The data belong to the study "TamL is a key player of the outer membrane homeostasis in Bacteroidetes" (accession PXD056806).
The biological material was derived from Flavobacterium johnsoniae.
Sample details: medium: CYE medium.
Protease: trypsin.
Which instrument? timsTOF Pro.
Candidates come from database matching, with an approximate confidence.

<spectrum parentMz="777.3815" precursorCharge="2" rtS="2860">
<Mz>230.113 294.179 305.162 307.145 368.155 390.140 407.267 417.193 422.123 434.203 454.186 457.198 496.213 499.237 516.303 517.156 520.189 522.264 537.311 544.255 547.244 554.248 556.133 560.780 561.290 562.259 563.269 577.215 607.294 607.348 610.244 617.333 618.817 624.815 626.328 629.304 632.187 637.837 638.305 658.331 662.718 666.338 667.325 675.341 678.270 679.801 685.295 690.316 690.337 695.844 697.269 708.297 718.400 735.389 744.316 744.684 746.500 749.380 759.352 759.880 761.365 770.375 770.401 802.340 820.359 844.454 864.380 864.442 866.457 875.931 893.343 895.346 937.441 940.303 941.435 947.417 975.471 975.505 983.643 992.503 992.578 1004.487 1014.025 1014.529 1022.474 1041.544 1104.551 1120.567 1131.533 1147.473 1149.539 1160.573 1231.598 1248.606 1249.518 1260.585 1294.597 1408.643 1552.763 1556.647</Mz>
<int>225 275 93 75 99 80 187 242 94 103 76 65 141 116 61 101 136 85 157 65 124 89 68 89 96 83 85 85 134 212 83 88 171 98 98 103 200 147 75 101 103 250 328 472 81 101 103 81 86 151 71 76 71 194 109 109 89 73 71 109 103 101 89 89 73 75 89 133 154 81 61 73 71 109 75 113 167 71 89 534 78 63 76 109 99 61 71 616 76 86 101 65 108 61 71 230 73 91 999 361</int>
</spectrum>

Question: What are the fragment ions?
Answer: {"y2 +FK": 294.179, "y3 +I": 407.267, "y5 +AE": 607.348, "y6 +Q": 735.389, "y7 +E": 864.442, "y8 +Q": 992.503, "y9 +Q": 1120.567, "y9 2+": 560.780, "y10 +Q": 1248.606, "y10 2+": 624.815, "y11 2+ +T": 675.341, "b4": 434.203, "b5 +Q": 562.259, "b6 +Q": 690.316, "b8 +EQ": 947.417, "b11 +AEI": 1260.585, "y8-NH3": 975.471, "y10-NH3": 1231.598, "y11-H2O 2+": 666.338, "b5-H2O": 544.255, "b7-NH3": 802.340}

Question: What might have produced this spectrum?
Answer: GFTQQQEQAEIFK (confidence 99%)

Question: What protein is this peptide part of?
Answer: Metal-dependent hydrolase, endonuclease/exonuclease/phosphatase family (SAMN05444388_103191, A0A1M5KTS8), residues 235 to 247.